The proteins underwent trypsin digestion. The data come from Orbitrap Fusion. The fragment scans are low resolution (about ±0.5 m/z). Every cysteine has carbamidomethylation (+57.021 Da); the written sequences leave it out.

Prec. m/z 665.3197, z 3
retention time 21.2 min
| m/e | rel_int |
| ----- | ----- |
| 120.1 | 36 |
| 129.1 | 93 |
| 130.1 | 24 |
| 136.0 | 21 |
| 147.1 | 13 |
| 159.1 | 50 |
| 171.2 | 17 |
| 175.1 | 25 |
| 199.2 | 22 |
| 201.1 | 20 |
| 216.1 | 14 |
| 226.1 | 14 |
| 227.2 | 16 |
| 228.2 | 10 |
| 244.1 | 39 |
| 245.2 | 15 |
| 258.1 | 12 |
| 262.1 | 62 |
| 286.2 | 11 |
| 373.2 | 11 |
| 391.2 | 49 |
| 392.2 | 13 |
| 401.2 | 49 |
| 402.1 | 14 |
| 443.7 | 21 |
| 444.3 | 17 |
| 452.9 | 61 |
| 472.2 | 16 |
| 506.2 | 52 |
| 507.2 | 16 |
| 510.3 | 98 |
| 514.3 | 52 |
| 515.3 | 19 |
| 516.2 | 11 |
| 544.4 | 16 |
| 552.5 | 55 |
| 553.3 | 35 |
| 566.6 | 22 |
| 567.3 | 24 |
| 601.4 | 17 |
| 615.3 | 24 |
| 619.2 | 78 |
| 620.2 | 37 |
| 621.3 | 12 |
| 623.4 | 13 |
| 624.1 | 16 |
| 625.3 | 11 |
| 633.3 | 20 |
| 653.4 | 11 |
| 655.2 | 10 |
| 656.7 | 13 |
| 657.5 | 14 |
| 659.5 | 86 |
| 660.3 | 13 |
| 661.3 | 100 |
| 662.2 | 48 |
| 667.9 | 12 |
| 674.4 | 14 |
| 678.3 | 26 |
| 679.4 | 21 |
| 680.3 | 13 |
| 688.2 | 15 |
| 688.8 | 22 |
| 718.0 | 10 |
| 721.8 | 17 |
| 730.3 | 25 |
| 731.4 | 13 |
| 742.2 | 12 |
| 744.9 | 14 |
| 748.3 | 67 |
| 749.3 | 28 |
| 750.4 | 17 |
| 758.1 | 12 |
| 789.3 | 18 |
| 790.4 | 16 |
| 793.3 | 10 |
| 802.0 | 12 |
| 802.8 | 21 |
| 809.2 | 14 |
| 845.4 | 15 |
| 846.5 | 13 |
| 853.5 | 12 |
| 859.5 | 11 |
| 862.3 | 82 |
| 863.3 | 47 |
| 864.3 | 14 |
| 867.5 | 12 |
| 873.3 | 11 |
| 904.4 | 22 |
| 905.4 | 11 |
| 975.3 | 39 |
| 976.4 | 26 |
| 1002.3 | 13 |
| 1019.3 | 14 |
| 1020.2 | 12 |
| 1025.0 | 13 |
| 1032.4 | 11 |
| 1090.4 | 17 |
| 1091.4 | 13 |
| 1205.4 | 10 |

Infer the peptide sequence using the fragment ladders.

With m/z 665.3197 and charge 3+, the precursor has a neutral mass of 1992.937 Da.

y ions in order from the C-terminus, measured from water plus a proton (19.018):
y1 175.1: +156.1 = R
y2 262.1: +87.0 = S
y3 391.2: +129.1 = E
y4 506.2: +115.0 = D
y5 619.2: +113.0 = L/I
y6 748.3: +129.1 = E
y7 862.3: +114.0 = N
y8 975.3: +113.0 = L/I
y9 1090.4: +115.1 = D
y10 1205.4: +115.0 = D
Interval from the last y ion to the full peptide (MH+): 788.5 = residues left unassigned

b series, read from the N-terminus, beginning at a proton (1.007):
b2 286.2: +285.2 = a mass that would fit E + R, or V + W
b3 401.2: +115.0 = D
b4 514.3: +113.1 = L/I
b5 661.3: +147.0 = F
b6 789.3: +128.0 = K/Q
b7 904.4: +115.1 = D

Together the steps give <gap 285.2>DLF(K/Q)DDLNELDESR, with each open stretch written as its mass. Each L may be isoleucine.

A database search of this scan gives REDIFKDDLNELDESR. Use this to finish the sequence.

285.2: RE, 285.144 by calculation
Peptide mass: 1992.939 Da (calculated).

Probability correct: 99%
Fragment ions:
661.3 b5
510.3 b8^2+
129.1 a1
659.5 precursor-H2O^3+
862.3 y7
619.2 y5
748.3 y6
262.1 y2
452.9 b7^2+
514.3 b4
506.2 y4
391.2 y3
401.2 b3
662.2 b5 isotope
863.3 y7 isotope
975.3 y8
620.2 y5 isotope
120.1 F immonium
749.3 y6 isotope
976.4 y8 isotope
175.1 y1
730.3 y6-H2O
567.3 b9^2+
904.4 b7
802.8 b13^2+
633.3 a5
201.1 b3^2+
515.3 b4 isotope
789.3 b6
1090.4 y9
507.2 y4 isotope
845.4 y7-NH3
744.9 b12^2+
402.1 b3 isotope
1091.4 y9 isotope
392.2 y3 isotope
731.4 y6-H2O isotope
286.2 b2
373.2 a3 or y3-H2O
905.4 b7 isotope
1205.4 y10